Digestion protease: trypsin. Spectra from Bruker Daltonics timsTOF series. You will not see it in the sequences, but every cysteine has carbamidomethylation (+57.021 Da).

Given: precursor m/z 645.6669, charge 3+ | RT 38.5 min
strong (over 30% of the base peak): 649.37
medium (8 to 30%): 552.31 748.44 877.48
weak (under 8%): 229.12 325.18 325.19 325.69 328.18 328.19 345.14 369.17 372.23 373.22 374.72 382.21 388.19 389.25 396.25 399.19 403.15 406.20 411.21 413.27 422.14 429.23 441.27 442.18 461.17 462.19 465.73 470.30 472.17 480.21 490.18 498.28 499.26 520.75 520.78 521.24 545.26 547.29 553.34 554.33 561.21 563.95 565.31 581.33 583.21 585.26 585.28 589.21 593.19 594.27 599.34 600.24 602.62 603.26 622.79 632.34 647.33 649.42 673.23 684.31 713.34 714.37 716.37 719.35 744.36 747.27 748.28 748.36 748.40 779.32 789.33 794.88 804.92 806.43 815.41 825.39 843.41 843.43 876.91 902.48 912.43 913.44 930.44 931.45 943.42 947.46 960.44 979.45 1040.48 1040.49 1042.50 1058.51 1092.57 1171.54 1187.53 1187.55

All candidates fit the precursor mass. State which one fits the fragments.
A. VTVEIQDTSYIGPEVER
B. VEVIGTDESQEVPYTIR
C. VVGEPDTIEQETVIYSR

VEVIGTDESQEVPYTIR, candidate B.

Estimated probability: 0.99
Explained peaks: 229.12 (b2), 325.19 (y5++), 328.18 (b3), 345.14 (int. ESQ), 372.23 (y3-NH3), 374.72 (y6++), 389.25 (y3), 403.15 (int. GTDE), 441.27 (b4), 498.28 (b5), 552.31 (y4), 581.33 (b6-H2O), 599.34 (b6), 632.34 (y5-NH3), 649.37 (y5), 714.37 (b7), 719.35 (y12++), 748.44 (y6), 815.41 (a8), 825.39 (b8-H2O), 843.41 (b8), 877.48 (y7), 912.43 (b9-H2O), 930.44 (b9), 1040.49 (b10-H2O), 1058.51 (b10), 1092.57 (y9), 1187.55 (b11)